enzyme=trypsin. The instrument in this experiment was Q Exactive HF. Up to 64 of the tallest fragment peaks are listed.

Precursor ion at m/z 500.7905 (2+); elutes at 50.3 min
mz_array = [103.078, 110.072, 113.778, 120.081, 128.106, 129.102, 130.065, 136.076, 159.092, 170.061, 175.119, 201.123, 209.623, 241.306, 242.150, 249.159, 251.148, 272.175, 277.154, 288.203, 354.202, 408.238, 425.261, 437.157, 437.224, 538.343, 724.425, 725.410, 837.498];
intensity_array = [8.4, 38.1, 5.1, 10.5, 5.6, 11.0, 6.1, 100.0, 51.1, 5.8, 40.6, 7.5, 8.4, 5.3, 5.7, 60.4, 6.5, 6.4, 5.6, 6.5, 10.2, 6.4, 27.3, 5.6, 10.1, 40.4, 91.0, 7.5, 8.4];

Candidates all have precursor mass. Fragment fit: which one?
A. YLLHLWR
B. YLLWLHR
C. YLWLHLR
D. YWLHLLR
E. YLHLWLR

Which one? C, YLWLHLR. The matched b and y ions number 4 for A, 5 for B, 7 for C, 4 for D and 5 for E.

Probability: 0.99
Fragment assignments: 136.076 (imm Y), 724.425 (y(5)), 249.159 (a(2)), 159.092 (imm W), 175.119 (y(1)), 538.343 (y(4)), 110.072 (imm H), 425.261 (y(3)), 354.202 (y(5)-NH3++), 837.498 (y(6)), 251.148 (LH internal), 288.203 (y(2)), 408.238 (y(3)-NH3), 277.154 (b(2))